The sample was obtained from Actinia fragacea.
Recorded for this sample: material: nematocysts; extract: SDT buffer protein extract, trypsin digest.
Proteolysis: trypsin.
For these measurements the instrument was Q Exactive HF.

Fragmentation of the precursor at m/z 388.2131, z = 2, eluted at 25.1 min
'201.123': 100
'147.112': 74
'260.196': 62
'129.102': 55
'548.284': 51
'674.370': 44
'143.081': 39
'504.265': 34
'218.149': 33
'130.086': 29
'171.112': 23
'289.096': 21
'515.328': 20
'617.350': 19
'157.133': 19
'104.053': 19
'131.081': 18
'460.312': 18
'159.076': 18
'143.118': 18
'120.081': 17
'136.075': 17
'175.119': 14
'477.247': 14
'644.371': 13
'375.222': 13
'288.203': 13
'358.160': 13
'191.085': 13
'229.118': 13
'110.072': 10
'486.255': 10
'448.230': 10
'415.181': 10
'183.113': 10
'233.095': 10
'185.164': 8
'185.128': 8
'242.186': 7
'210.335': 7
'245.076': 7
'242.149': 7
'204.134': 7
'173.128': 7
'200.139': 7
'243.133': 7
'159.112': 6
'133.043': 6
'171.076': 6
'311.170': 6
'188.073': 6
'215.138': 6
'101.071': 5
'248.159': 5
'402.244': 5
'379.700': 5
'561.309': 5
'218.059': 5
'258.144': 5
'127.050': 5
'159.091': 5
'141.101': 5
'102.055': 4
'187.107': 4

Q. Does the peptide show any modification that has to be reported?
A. No modifications to list.

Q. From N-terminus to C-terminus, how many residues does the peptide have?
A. The peptide has 7 residues.

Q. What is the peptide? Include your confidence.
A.
#1 TGIEDLK | 90%
#2 SALEDLK | 5%
Another sequence also explains some of the peaks.

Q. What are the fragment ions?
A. imm E 102.055 | y(1)-H2O 129.102 | y(1)-NH3 130.086 | a(2) 131.081 | y(1) 147.112 | b(2) 159.076 | y(2)-H2O 242.186 | y(2) 260.196 | int(IED) 358.160 | y(3) 375.222 | precursor-NH3^2 379.700 | int(GIED) 415.181 | y(4)-H2O 486.255 | y(4) 504.265 | y(5) 617.350 | y(6) 674.370

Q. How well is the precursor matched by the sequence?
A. The calculated m/z equals 388.2134; accordingly, the error equals -0.9 ppm.

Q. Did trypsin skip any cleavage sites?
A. No missed sites.

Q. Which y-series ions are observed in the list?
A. y1, y2, y3, y4, y5 and y6.

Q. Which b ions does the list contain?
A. b2.